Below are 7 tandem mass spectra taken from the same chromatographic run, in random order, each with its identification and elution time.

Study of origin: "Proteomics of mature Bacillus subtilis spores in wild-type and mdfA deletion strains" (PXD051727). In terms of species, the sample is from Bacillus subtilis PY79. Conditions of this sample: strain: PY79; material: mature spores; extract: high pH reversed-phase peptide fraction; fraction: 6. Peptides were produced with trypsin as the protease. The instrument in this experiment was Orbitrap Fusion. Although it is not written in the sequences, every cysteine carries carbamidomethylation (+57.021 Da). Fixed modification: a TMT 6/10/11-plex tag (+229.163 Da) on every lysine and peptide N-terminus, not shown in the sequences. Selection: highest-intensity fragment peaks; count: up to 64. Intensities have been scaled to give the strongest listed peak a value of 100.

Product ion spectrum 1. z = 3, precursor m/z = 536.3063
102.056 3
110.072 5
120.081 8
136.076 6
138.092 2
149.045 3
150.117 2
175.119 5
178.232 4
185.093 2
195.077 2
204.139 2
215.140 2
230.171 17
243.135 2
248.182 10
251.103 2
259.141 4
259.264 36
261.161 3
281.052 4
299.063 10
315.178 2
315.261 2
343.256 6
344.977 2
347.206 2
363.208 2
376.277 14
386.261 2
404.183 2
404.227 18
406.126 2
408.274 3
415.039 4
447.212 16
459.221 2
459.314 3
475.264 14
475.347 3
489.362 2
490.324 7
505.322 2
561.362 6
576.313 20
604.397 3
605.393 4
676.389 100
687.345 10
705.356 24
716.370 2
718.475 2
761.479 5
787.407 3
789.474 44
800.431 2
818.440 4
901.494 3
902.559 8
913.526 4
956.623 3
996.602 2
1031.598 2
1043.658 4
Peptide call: LFAN(deam)LLETAGATR
Reliability: 99%
Competing matches: none
Peak assignments: [(676.389, "b4+"), (789.474, "b5+"), (705.356, "y7+"), (576.313, "y6+"), (404.227, "y4+"), (230.171, "whole tag"), (475.264, "y5+"), (687.345, "y7-H2O+"), (120.081, "imm F"), (902.559, "b6+"), (490.324, "b2+"), (561.362, "b3+"), (343.256, "b1+"), (761.479, "a5+"), (175.119, "y1+"), (818.440, "y8+"), (259.141, "y2-NH3+"), (102.056, "imm E"), (800.431, "y8-H2O+"), (315.261, "a1+"), (243.135, "internal LE"), (1031.598, "b7+"), (215.140, "internal LE-CO"), (347.206, "y3+")]
Retention time: 100.2 min

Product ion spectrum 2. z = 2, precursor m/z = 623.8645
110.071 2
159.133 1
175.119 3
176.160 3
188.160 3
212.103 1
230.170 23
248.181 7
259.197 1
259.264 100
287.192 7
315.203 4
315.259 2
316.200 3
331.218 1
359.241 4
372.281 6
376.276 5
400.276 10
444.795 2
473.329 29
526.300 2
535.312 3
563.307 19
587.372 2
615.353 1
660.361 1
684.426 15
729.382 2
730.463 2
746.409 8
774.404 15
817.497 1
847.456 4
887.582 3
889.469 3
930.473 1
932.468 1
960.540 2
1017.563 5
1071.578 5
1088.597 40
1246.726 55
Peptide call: GLM(diox)PNPK
Reliability: 90%
Competing matches: none
Peak assignments: [(1246.726, "p+"), (473.329, "y2+"), (230.170, "whole tag"), (563.307, "b3+"), (774.404, "b5+"), (684.426, "y4+"), (400.276, "b2+"), (746.409, "a5+"), (287.192, "b1+"), (372.281, "a2+"), (376.276, "y1+"), (847.456, "y5+"), (535.312, "a3+"), (587.372, "y3+"), (960.540, "y6+"), (259.197, "a1+"), (660.361, "b4+"), (615.353, "p-NH3++")]
Retention time: 34.9 min

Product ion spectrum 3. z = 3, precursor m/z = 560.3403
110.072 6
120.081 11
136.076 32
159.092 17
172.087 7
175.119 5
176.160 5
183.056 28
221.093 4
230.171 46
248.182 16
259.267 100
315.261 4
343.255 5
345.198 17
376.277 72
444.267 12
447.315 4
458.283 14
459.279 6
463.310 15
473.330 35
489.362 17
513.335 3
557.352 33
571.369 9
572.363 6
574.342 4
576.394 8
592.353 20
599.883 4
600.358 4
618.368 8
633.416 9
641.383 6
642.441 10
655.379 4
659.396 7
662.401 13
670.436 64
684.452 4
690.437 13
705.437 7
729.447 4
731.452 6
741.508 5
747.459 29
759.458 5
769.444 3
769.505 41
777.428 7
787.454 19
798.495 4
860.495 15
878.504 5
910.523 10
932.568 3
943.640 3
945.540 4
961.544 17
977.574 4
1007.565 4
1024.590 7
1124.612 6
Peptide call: N(deam)VLLVYGGGSIK
Reliability: 99%
Competing matches: none
Peak assignments: [(376.277, "y1+"), (670.436, "b4+"), (230.171, "whole tag"), (769.505, "b5+"), (557.352, "b3+"), (136.076, "imm Y"), (747.459, "y6+"), (345.198, "b1+"), (489.362, "y2+"), (690.437, "y5+"), (444.267, "b2+"), (642.441, "a4+"), (910.523, "y7+"), (633.416, "y4+"), (576.394, "y3+"), (741.508, "a5+"), (729.447, "y6-H2O+"), (221.093, "internal YG"), (932.568, "b6+")]
Retention time: 75.5 min

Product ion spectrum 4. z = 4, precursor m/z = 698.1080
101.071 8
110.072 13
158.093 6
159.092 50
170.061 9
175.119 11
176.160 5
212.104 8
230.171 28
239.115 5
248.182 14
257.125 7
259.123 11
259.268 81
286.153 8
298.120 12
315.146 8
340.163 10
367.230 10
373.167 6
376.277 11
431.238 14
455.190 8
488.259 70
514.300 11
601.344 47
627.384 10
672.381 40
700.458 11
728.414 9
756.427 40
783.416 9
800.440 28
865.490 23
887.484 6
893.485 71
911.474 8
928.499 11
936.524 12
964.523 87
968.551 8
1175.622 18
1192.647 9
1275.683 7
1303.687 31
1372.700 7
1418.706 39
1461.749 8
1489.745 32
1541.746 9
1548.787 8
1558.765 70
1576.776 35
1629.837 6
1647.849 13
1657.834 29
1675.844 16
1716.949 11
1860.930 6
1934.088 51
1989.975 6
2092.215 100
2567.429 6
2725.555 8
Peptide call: HFLEHAPNQN(deam)ASVWQQALGGAAGR
Reliability: 85%
Competing matches: HFLEHAPNQ(deam)NASVWQQALGGAAGR (5%)
Peak assignments (best match): [(964.523, "b6+"), (893.485, "b5+"), (1558.765, "b12-H2O+"), (488.259, "y6+"), (159.092, "imm W"), (601.344, "y7+"), (672.381, "y8+"), (756.427, "b4+"), (1418.706, "b10+"), (1576.776, "b12+"), (1489.745, "b11+"), (1303.687, "b9+"), (1657.834, "b13-H2O+"), (230.171, "whole tag"), (800.440, "y9+"), (865.490, "a5+"), (1175.622, "b8+"), (1675.844, "b13+"), (431.238, "y5+"), (110.072, "imm H"), (1647.849, "a13+"), (936.524, "a6+"), (514.300, "b2+"), (175.119, "y1+"), (928.499, "y10+"), (340.163, "internal PNQ"), (627.384, "b3+"), (367.230, "b1+"), (783.416, "y9-NH3+"), (212.104, "internal PN"), (1548.787, "a12+"), (286.153, "y3-NH3+"), (101.071, "imm Q"), (911.474, "y10-NH3+"), (315.146, "internal WQ"), (1461.749, "a11+"), (455.190, "internal PNQN(deam)"), (1275.683, "a9+"), (257.125, "internal QQ"), (1989.975, "b15+"), (158.093, "y1-NH3+")]
Retention time: 66.4 min

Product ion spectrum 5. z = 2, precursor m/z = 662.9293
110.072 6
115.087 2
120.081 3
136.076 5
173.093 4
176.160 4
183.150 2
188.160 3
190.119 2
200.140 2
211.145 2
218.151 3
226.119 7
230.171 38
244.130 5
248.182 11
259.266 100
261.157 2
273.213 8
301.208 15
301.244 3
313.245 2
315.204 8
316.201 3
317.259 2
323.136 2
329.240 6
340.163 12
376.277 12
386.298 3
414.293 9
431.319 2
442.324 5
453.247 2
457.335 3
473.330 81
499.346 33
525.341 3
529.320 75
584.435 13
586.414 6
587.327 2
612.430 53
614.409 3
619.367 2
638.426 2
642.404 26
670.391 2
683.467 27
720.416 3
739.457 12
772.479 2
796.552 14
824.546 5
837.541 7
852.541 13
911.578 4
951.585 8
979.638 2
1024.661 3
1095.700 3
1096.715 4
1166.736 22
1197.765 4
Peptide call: ALDLPLPK
Reliability: 90%
Competing matches: none
Peak assignments: [(473.330, "y2+"), (529.320, "b3+"), (230.171, "whole tag"), (683.467, "y4+"), (642.404, "b4+"), (301.208, "b1+"), (796.552, "y5+"), (852.541, "b6+"), (376.277, "y1+"), (739.457, "b5+"), (414.293, "b2+"), (273.213, "a1+"), (586.414, "y3+"), (824.546, "a6+"), (911.578, "y6+"), (614.409, "a4+"), (386.298, "a2+"), (1024.661, "y7+"), (183.150, "internal LP-CO"), (211.145, "internal LP")]
Retention time: 75.5 min

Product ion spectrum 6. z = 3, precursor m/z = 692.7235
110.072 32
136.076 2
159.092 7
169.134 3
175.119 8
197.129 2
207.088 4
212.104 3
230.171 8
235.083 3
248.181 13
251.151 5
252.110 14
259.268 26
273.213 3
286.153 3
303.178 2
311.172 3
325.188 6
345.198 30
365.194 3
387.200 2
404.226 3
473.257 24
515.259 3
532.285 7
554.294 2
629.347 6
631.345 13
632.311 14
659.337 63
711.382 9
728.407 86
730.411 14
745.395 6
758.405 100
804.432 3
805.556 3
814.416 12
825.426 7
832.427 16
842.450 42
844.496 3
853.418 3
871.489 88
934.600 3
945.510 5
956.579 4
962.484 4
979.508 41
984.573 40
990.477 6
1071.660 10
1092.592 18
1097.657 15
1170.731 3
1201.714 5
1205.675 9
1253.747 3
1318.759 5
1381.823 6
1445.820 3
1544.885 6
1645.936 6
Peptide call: N(deam)QWVIIIHNPVQTQR
Reliability: 98%
Competing matches: none
Peak assignments: [(758.405, "b4+"), (871.489, "b5+"), (728.407, "y6+"), (659.337, "b3+"), (842.450, "y7+"), (979.508, "y8+"), (984.573, "b6+"), (110.072, "imm H"), (345.198, "b1+"), (473.257, "b2+"), (1092.592, "y9+"), (1097.657, "b7+"), (730.411, "a4+"), (252.110, "internal HN"), (1205.675, "y10+"), (711.382, "y6-NH3+"), (230.171, "whole tag"), (175.119, "y1+"), (825.426, "y7-NH3+"), (532.285, "y4+"), (159.092, "imm W"), (325.188, "internal PVQ"), (1544.885, "b11+"), (251.151, "internal IH"), (1318.759, "y11+"), (962.484, "y8-NH3+"), (956.579, "a6+"), (1445.820, "b10+"), (404.226, "y3+"), (286.153, "y2-NH3+"), (515.259, "y4-NH3+"), (212.104, "internal NP"), (169.134, "internal PV-CO"), (311.172, "internal NPV"), (365.194, "internal IHN"), (197.129, "internal PV"), (303.178, "y2+"), (554.294, "internal PVQTQ"), (387.200, "y3-NH3+")]
Retention time: 71.0 min

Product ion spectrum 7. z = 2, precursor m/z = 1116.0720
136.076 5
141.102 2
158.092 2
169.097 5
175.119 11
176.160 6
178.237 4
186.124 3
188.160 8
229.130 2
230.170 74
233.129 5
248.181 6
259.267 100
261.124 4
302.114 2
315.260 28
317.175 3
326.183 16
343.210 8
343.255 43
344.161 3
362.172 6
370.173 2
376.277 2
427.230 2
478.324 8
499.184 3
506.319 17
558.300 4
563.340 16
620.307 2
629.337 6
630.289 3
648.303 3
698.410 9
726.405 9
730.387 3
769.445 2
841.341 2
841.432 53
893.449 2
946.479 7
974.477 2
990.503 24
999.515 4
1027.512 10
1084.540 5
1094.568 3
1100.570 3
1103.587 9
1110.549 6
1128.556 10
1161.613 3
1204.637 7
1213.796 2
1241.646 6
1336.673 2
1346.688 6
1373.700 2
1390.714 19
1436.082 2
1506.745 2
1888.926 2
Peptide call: LYGYDWTLPYTAGGTPAR
Reliability: 99%
Competing matches: none
Peak assignments: [(230.170, "whole tag"), (841.432, "b5+"), (343.255, "b1+"), (315.260, "a1+"), (990.503, "y10+"), (1390.714, "y13+"), (506.319, "b2+"), (563.340, "b3+"), (326.183, "y3-NH3+"), (175.119, "y1+"), (1128.556, "b7+"), (1027.512, "b6+"), (1103.587, "y11+"), (698.410, "a4+"), (726.405, "b4+"), (343.210, "y3+"), (478.324, "a2+"), (1204.637, "y12+"), (1110.549, "b7-H2O+"), (1241.646, "b8+"), (629.337, "y7+"), (362.172, "internal PYT"), (169.097, "internal PA"), (136.076, "imm Y"), (233.129, "internal PY-CO"), (261.124, "internal PY"), (999.515, "a6+"), (558.300, "y6+"), (730.387, "y8+"), (344.161, "internal PYT-H2O"), (1100.570, "a7+"), (499.184, "internal YGYD"), (158.092, "y1-NH3+"), (141.102, "internal PA-CO"), (1888.926, "b15+"), (229.130, "y2-NH3+"), (1373.700, "y13-NH3+"), (893.449, "y9+"), (302.114, "internal DW"), (427.230, "y4-NH3+")]
Retention time: 85.9 min